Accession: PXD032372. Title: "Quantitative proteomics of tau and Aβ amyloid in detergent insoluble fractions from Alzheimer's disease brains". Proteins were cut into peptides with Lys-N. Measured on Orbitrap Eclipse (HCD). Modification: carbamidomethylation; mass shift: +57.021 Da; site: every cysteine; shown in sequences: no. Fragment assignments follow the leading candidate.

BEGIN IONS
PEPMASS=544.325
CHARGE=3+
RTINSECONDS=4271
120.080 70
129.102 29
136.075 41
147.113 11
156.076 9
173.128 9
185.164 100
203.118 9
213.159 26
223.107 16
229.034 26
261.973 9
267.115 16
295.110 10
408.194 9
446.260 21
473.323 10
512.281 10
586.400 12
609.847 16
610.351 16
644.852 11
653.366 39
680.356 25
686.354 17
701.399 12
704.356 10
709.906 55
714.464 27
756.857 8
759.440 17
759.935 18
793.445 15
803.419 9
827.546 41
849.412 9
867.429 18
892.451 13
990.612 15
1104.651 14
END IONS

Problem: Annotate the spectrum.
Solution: 147.113 -> y1 | 473.323 -> y4 | 586.400 -> y5 | 714.464 -> y6 | 827.546 -> y7 | 990.612 -> y8 | 1104.651 -> y9 | 609.847 -> y10++ | 653.366 -> y11++ | 709.906 -> y12++ | 759.440 -> y13++ | 213.159 -> b2 | 129.102 -> y1-H2O | 644.852 -> y11-NH3++ | 701.399 -> y12-NH3++ | 185.164 -> a2 | 136.075 -> Y immonium | 610.351 -> y10++ M+1 | 759.935 -> y13++ M+1

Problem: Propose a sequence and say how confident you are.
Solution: IVLSNNYLQIRGIK
How sure: secure